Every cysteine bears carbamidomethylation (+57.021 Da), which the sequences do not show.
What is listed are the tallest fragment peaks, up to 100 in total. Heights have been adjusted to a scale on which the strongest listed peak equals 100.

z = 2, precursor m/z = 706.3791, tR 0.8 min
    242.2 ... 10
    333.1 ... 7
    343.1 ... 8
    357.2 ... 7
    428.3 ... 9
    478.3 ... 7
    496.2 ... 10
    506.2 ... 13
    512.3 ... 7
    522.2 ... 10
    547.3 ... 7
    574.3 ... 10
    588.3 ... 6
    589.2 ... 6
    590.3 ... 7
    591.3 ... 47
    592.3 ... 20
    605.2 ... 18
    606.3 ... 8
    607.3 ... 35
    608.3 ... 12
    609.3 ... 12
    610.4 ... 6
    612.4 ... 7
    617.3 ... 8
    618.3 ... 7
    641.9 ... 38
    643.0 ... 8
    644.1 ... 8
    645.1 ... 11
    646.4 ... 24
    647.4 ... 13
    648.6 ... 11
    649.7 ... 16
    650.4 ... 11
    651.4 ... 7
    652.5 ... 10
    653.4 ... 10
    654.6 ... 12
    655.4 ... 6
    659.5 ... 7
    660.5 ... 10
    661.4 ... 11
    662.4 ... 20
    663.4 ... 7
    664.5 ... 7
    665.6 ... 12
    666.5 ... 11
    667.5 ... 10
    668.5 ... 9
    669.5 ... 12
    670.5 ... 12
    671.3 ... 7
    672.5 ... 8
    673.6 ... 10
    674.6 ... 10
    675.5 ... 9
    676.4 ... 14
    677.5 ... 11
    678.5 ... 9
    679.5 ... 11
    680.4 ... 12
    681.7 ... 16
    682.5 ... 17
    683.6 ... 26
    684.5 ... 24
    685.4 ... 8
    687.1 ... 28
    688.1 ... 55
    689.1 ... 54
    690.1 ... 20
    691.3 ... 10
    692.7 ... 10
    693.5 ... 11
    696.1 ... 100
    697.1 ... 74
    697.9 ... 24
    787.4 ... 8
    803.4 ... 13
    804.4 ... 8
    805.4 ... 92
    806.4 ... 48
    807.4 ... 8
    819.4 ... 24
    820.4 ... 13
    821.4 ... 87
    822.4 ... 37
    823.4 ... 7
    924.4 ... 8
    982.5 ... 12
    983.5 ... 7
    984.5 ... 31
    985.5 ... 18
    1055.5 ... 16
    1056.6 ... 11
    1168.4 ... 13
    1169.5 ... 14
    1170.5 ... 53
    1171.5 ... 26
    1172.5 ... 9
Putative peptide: LKDAYP[Oxidation]VLYTGR
Match confidence: likely, 70%
Peaks accounted for:
- 333.1: y3
- 496.2: y4
- 821.4: y7
- 984.5: y8
- 1055.5: y9
- 1170.5: y10
- 242.2: b2
- 357.2: b3
- 428.3: b4
- 591.3: b5
- 803.4: b7
- 478.3: y4-H2O
- 574.3: b5-NH3
- 592.3: b5 isotope
- 822.4: y7 isotope
- 985.5: y8 isotope
- 1056.6: y9 isotope
- 1171.5: y10 isotope

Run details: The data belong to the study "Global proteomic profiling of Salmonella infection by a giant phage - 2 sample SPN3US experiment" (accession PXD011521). enzyme=trypsin. MS/MS acquired on LTQ Orbitrap Velos. Expect fragment mass errors of up to 0.5 m/z.